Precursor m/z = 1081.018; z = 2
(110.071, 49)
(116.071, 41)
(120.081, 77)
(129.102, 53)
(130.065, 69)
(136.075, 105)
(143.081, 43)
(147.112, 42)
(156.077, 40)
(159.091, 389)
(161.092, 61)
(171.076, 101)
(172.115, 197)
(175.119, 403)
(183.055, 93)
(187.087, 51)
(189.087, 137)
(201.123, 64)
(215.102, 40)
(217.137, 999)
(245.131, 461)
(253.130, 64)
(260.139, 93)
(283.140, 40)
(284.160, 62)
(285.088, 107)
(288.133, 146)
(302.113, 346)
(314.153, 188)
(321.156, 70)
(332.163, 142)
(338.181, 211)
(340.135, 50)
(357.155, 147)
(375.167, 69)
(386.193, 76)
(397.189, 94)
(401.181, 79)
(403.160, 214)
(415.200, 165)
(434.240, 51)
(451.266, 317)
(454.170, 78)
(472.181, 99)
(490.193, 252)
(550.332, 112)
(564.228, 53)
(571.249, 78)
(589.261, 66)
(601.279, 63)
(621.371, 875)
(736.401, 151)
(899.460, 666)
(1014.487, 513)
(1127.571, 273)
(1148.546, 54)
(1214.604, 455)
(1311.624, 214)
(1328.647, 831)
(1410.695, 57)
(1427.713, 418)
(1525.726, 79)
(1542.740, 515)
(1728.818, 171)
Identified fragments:
136.075 → Imm-Y
159.091 → Imm-W
161.092 → internal-ST-CO
171.076 → internal-ST-H2O
175.119 → y1+
189.087 → internal-ST
201.123 → internal-IS
215.102 → internal-DV
217.137 → a2+
245.131 → b2+
260.139 → internal-TW-CO
288.133 → internal-TW
302.113 → internal-WD
314.153 → b3-H2O+
321.156 → y2-NH3+
332.163 → b3+
338.181 → y2+
357.155 → internal-STW-H2O
375.167 → internal-STW
401.181 → internal-WDV
403.160 → internal-TWD
415.200 → b4-H2O+
434.240 → y3-NH3+
451.266 → y3+
490.193 → internal-STWD
550.332 → y4+
601.279 → b5-H2O+
621.371 → y5+
736.401 → y6+
899.460 → y7+
1014.487 → y8+
1127.571 → y9+
1214.604 → y10+
1311.624 → y11-NH3+
1328.647 → y11+
1410.695 → y12-NH3+
1427.713 → y12+
1525.726 → y13-NH3+
1542.740 → y13+
1728.818 → y14+
Interpretation: MISTWDVNSIDYDAVLYR
Est. probability: 99%
Runners-up: none found
Modified residues: none
Formula: C97H145N23O31S
Calculated mass: 2160.0198 Da
Matched intensity: 86%
Bond coverage: 16 of 17
Neutral mass: 2160.021 Da

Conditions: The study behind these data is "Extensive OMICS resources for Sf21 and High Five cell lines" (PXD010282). The study covers Spodoptera frugiperda and Trichoplusia ni. The digestion used trypsin. Charge deconvolution was applied to those fragments whose charge was readable.